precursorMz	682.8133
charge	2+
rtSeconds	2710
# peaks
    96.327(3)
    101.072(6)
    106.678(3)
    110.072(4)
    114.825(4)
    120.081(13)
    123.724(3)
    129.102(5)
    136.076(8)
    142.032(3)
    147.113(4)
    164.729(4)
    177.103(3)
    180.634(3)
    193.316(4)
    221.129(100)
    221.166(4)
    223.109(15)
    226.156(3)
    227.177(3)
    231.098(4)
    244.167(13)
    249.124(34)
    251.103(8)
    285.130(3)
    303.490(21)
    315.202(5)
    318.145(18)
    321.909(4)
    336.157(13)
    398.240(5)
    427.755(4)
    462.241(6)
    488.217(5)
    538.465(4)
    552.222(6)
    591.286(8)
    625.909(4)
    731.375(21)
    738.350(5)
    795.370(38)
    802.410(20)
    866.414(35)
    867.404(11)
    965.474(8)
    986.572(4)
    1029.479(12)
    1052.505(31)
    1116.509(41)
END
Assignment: TFSYAGFEM[Oxidation]APK (99%)
Formula: C63H89N13O19S | Calculated mass: 1363.6118 Da | Share of listed intensity explained: 80% | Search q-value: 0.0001 | Protein match: T-complex protein 1 subunit eta (CCT7, Q9VHL2) | Residues: 218-229 | Protein's organism: Drosophila melanogaster | Measured neutral mass: 1363.612 Da
Interpreted peaks: 147.11 -> y1 | 244.17 -> y2 | 315.20 -> y3 | 462.24 -> y4 | 591.29 -> y5 | 738.35 -> y6 | 795.37 -> y7 | 866.41 -> y8 | 1029.48 -> y9 | 1116.51 -> y10 | 249.12 -> b2 | 336.16 -> b3 | 129.10 -> y1-18 | 226.16 -> y2-18 | 398.24 -> y4-64 | 731.38 -> y7-64 | 802.41 -> y8-64 | 965.47 -> y9-64 | 1052.51 -> y10-64 | 318.15 -> b3-18 | 221.13 -> a2 | 223.11 -> int SY-28 | 251.10 -> int SY | 120.08 -> imm F | 136.08 -> imm Y

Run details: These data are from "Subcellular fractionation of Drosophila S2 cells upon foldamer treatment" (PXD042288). organism=Drosophila melanogaster. The sample: material: cultured cells; medium: Schneider's Drosophila medium; time: 48 h. The proteins had been digested by trypsin. Acquisition: HCD on Q Exactive HF.